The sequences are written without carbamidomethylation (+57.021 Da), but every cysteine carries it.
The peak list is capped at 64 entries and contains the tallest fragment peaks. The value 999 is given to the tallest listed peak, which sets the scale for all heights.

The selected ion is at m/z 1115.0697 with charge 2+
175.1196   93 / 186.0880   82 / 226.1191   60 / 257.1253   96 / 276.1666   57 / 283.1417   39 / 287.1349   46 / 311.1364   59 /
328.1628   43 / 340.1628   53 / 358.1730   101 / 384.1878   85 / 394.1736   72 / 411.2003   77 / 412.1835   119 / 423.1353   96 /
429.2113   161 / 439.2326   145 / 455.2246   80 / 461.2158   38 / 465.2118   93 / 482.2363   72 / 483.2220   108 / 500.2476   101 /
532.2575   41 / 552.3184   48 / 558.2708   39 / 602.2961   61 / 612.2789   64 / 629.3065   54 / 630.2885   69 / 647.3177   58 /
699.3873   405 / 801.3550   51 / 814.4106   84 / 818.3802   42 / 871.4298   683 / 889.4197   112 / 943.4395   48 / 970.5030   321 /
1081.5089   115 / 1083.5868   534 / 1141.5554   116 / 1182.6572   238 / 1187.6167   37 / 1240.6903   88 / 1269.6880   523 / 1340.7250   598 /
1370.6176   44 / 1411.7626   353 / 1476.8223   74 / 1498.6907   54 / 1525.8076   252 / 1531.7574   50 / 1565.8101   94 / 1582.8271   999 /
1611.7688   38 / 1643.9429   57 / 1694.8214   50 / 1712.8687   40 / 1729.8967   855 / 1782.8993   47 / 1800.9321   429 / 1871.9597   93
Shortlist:
1. ATANAAFGNAASVLVGDFIYTR | 99%
Chemical formula: C100H153N27O31 | Mass error: +1.0 ppm | Matched intensity: 84% | Bond coverage: 18 of 21 | Observed mass: 2228.125 Da
Fragment ions: 175.12 = y1; 276.17 = y2; 439.23 = y3; 552.32 = y4; 699.39 = y5; 814.41 = y6; 871.43 = y7; 970.50 = y8; 1083.59 = y9; 1182.66 = y10; 1269.69 = y11; 1340.73 = y12; 1411.76 = y13; 1525.81 = y14; 1582.83 = y15; 1729.90 = y16; 1800.93 = y17; 1871.96 = y18; 358.17 = b4; 429.21 = b5; 500.25 = b6; 647.32 = b7; 818.38 = b9; 889.42 = b10; 1565.81 = y15-NH3; 1712.87 = y16-NH3; 226.12 = b3-H2O; 340.16 = b4-H2O; 411.20 = b5-H2O; 412.18 = b5-NH3; 482.24 = b6-H2O; 483.22 = b6-NH3; 629.31 = b7-H2O; 630.29 = b7-NH3; 801.36 = b9-NH3; 186.09 = internal AN; 257.13 = internal ANA; 287.13 = internal TAN; 328.16 = internal ANAA

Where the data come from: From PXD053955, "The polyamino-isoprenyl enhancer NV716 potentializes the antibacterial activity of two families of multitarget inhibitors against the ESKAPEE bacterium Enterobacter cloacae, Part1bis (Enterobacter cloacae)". Taxonomy: Enterobacter cloacae. Conditions of this sample: strain: ATCC 23355; material: cell lysate; extract: streptavidin enrichment of click-labelled proteins. Peptides were generated by digestion with trypsin. Instrument | Q Exactive Plus. Fragment m/z values are singly charged equivalents where a charge could be assigned, and as recorded otherwise.